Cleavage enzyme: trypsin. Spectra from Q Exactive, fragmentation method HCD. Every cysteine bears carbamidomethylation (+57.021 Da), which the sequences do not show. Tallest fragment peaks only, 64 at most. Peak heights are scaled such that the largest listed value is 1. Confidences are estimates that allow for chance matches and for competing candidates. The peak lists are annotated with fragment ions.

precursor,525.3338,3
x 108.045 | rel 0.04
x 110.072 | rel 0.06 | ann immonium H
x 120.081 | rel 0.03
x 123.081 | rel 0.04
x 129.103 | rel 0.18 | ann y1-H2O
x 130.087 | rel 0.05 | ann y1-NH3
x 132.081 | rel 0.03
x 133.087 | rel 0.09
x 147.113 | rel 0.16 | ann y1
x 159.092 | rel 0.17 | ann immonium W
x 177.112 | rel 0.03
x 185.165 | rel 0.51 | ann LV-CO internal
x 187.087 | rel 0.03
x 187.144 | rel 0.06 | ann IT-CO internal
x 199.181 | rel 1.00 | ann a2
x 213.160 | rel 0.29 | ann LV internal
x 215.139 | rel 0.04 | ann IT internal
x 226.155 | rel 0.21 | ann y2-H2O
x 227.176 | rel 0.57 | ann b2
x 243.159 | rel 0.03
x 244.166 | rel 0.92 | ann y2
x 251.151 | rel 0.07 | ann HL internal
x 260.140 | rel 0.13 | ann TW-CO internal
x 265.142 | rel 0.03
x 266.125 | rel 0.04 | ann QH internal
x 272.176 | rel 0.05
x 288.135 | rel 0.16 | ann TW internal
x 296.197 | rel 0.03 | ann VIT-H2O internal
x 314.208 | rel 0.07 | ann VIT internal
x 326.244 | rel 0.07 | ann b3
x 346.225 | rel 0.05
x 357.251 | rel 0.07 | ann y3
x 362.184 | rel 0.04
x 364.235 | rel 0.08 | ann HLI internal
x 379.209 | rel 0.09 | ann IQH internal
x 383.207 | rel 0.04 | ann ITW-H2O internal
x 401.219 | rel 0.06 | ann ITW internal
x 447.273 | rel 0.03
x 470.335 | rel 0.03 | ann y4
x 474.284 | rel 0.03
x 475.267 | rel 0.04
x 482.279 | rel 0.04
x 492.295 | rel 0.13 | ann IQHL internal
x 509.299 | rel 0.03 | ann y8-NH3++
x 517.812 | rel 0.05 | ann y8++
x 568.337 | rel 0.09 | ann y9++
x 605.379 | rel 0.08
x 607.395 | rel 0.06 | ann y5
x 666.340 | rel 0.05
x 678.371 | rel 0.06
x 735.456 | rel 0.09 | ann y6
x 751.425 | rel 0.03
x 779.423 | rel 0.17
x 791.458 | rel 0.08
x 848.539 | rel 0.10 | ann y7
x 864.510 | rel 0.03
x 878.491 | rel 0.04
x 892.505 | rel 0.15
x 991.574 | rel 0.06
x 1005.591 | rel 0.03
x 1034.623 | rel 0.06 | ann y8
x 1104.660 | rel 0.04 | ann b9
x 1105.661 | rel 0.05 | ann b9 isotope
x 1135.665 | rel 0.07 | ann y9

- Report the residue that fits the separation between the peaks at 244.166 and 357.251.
  Here the gap is 113.085, a match for leucine or isoleucine (L/I) with its residue mass of 113.084.

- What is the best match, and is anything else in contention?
  ILVITWIQHLIPK (confidence 99%)

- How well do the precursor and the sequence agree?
  A theoretical m/z of 525.3325 puts the error at +2.5 ppm.

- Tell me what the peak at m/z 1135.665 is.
  m/z 1135.665, ion y9, the last 9 residues (TWIQHLIPK), charge 1+.

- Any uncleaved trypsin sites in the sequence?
  None.